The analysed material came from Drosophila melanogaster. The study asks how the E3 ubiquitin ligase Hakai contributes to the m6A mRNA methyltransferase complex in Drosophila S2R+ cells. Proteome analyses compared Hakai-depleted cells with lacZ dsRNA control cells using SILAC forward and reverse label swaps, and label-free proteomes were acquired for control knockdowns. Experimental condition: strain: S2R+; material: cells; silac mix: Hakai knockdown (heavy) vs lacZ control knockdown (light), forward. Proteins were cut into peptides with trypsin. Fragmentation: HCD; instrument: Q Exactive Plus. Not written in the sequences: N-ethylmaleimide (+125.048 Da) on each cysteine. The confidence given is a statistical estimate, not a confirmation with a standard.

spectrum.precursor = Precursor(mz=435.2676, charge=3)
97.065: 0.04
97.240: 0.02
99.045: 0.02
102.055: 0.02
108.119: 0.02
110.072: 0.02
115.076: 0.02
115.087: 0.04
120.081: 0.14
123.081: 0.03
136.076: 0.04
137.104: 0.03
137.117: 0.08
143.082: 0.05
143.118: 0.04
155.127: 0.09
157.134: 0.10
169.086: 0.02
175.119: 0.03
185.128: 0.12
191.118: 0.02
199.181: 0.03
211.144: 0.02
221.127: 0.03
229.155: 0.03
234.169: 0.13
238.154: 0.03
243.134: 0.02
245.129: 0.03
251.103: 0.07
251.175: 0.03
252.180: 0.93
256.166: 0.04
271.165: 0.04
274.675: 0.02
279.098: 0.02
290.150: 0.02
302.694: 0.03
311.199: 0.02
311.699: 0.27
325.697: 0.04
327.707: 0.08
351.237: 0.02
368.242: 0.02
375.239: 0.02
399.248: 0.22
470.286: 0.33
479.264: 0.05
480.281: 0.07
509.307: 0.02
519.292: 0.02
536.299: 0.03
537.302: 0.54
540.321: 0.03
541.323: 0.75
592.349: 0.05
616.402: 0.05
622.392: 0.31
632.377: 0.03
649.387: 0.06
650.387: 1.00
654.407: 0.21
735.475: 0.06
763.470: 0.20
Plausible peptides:
* AR[Label:13C(6)15N(4)]IEGLLAAFPK[Label:13C(6)15N(2)] (confidence 99%)
Chemical formula: C48[13C]12H100N10[15N]6O15; Theoretical neutral mass: 1302.7779 Da; From protein: Coatomer subunit delta (deltaCOP, Q9W555); Residues whose order the peaks leave open: A1-R2
Peak identities: E immonium at 102.06, int AA-28 at 115.09, F immonium at 120.08, y1-18 at 137.12, int AA at 143.08, y1 at 155.13, int LA-28 at 157.13, int LA at 185.13, b2-17 at 221.13, y2-18 at 234.17, b2 at 238.15, int IE at 243.13, int FP at 245.13, y2 at 252.18, int LAA at 256.17, y5^2 at 271.17, int AAF at 290.15, b6^2 at 325.70, y6^2 at 327.71, b3 at 351.24, y3 at 399.25, y4 at 470.29, b4 at 480.28, a5 at 509.31, b5-18 at 519.29, b5 at 537.30, y5 at 541.32, a6 at 622.39, b6-18 at 632.38, b6 at 650.39, y6 at 654.41, a7 at 735.48, b7 at 763.47